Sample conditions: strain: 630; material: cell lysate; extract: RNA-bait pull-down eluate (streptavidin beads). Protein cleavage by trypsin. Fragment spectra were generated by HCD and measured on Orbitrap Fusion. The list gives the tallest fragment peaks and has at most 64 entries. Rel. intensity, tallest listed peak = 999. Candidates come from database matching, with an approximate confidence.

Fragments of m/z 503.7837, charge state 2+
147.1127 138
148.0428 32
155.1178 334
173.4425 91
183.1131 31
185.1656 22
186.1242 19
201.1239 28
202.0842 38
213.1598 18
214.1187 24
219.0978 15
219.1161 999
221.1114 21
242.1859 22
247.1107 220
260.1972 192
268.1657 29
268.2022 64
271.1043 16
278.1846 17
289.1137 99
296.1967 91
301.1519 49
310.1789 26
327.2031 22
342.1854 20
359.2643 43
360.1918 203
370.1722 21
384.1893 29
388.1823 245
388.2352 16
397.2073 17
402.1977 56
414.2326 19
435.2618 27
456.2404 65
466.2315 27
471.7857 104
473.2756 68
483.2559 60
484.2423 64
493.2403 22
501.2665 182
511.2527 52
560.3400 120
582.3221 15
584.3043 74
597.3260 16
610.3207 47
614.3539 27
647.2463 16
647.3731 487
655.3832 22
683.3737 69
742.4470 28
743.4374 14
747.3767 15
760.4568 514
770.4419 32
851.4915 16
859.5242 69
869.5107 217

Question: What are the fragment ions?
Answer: 147.1127 (y1); 183.1131 (b2-CH4SO); 185.1656 (VI-CO internal); 186.1242 (NV-CO internal); 201.1239 (IS internal); 202.0842 (SN internal); 213.1598 (VI internal); 214.1187 (NV internal); 219.1161 (a2); 242.1859 (y2-H2O); 247.1107 (b2); 260.1972 (y2); 271.1043 (SSN-H2O internal); 289.1137 (SSN internal); 296.1967 (b3-CH4SO); 301.1519 (SNV internal); 327.2031 (NVL internal); 342.1854 (b3-H2O); 359.2643 (y3); 360.1918 (b3); 388.1823 (SSNV internal); 402.1977 (ISSN internal); 414.2326 (SNVL internal); 471.7857 (p-CH4SO(2+)); 560.3400 (y5); 584.3043 (b6-CH4SO); 647.3731 (y6); 683.3737 (b7-CH4SO); 742.4470 (y7-H2O); 747.3767 (b7); 760.4568 (y7); 859.5242 (y8)

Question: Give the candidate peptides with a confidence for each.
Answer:
1. M[+15.9949]VISSNVLK (99%)